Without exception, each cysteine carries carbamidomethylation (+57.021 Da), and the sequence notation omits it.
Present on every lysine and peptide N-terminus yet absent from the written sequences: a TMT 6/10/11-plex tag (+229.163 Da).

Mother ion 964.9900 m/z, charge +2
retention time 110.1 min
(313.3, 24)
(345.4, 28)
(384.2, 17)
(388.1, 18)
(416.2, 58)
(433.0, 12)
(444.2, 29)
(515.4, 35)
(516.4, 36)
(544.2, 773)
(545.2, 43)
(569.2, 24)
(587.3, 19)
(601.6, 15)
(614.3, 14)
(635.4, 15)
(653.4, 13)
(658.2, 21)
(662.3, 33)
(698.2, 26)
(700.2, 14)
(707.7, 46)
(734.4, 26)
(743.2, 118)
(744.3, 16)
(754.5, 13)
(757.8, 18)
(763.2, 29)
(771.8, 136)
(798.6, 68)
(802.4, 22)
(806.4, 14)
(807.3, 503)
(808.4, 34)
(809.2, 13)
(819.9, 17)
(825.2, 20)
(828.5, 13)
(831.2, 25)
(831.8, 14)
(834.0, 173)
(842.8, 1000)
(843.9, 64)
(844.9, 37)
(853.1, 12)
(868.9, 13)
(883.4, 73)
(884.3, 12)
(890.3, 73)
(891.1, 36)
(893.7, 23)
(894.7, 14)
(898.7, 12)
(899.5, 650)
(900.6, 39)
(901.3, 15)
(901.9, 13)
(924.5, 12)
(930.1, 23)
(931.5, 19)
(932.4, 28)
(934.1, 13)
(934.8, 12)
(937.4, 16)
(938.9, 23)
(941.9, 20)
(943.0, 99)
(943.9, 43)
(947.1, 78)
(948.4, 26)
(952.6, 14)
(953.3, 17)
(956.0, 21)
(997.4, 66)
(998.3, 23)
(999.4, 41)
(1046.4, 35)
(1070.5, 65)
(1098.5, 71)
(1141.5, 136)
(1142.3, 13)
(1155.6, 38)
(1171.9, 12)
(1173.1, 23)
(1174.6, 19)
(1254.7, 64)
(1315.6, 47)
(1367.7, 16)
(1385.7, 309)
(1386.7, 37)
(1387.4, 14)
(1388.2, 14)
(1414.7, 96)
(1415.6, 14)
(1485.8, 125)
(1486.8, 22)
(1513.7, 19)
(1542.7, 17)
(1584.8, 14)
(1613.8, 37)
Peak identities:
b2 416.2
y5 444.2
y6 515.4
a3 516.4
b3 544.2
b3+i 545.2
b7 883.4
b7+i 884.3
y10 932.4
prec-H2O(2+) 956.0
b8 997.4
b8+i 998.3
y11 1046.4
a9 1070.5
b9 1098.5
b10 1155.6
b11 1315.6
y15 1385.7
b12 1414.7
b12+i 1415.6
b13 1485.8
b13+i 1486.8
b15 1613.8
Best hit: DAQPGGQNTGCVAGAALL [near certain]
Mods: only the fixed ones
Elemental formula: C77[13C]4H134N23[15N]O28S
Explained intensity: 32%
Backbone bonds with an ion: 10 of 17
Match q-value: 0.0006
Source protein: Narbonolide/10-deoxymethynolide synthase PikA1 (PAPYR_8948, A0ABQ8U9J5)
Protein positions: 2390-2407
Observed mass: 1927.965 Da
Cleavage: one end was not made by the enzyme
Residues whose order the peaks leave open: D1-A2, P4-Q7, G14-A15, A16-L18

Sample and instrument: Species of origin: Paratrimastix pyriformis. The sample: material: cells; tmt channels: differential centrifugation subcellular fractions (LOPIT). The proteins underwent trypsin digestion. Spectra from Orbitrap Fusion, fragmentation method CID. Fragment masses are of low resolution, good to about 0.5 m/z.